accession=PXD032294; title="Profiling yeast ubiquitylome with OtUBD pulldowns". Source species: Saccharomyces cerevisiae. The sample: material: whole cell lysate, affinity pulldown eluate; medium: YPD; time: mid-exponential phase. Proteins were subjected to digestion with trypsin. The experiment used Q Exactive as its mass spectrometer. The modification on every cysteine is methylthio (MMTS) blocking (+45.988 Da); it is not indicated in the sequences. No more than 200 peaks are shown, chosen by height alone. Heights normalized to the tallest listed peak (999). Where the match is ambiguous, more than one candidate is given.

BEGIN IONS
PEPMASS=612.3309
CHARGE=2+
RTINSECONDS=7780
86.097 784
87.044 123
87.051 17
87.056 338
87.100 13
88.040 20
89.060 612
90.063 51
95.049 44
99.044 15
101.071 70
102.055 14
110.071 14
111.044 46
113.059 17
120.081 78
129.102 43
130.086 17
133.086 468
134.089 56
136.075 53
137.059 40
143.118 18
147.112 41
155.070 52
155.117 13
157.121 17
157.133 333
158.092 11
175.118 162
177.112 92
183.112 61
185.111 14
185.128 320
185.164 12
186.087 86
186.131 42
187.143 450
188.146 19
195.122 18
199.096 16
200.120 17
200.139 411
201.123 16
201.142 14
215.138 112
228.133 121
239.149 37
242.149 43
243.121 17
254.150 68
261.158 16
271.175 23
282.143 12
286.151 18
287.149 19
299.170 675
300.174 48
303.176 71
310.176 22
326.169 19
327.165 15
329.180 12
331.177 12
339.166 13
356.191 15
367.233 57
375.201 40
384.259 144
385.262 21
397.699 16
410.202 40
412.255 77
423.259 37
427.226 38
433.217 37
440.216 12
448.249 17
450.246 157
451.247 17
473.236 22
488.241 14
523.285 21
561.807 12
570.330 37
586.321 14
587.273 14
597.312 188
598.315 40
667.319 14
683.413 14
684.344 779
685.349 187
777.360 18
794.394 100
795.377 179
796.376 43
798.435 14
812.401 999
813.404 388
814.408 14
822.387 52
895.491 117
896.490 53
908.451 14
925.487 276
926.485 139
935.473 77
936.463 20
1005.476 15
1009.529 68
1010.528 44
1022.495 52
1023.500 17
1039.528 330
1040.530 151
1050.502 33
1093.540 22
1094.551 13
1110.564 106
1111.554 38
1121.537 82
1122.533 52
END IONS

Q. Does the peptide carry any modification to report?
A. None to report.

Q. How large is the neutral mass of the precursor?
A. That works out to 1222.647 Da: (m/z − 1.00728) × 2.

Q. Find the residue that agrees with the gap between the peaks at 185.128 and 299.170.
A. The residue matching the gap of 114.042 is asparagine (N), residue mass 114.043.

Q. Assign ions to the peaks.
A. 86.097 imm L/I | 87.056 imm N | 101.071 imm Q | 120.081 imm F | 157.133 a2 | 158.092 y1-NH3 | 175.118 y1 | 185.128 b2 | 186.087 internal-AN | 186.131 b2 13C | 200.139 internal-NI-CO | 201.142 internal-NI-CO 13C | 228.133 internal-NI | 242.149 internal-IQ | 271.175 a3 | 282.143 b3-NH3 | 286.151 y2-NH3 | 299.170 b3 | 300.174 b3 13C | 303.176 y2 | 329.180 internal-IQS | 356.191 internal-NIQ | 384.259 a4 | 385.262 a4 13C | 397.699 y6-H2O²⁺ | 412.255 b4 | 427.226 internal-ANIQ | 433.217 y3-NH3 | 450.246 y3 | 451.247 y3 13C | 523.285 b5-NH3 | 597.312 y4 | 598.315 y4 13C | 667.319 y5-NH3 | 684.344 y5 | 685.349 y5 13C | 794.394 y6-H2O | 795.377 y6-NH3 | 796.376 y6-NH3 13C | 812.401 y6 | 813.404 y6 13C | 814.408 y6 13C2 | 908.451 y7-NH3 | 925.487 y7 | 926.485 y7 13C | 1022.495 y8-NH3 | 1023.500 y8-NH3 13C | 1039.528 y8 | 1040.530 y8 13C | 1093.540 y9-NH3 | 1094.551 y9-NH3 13C | 1110.564 y9

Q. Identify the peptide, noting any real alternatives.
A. LANIQSFFQR, 99%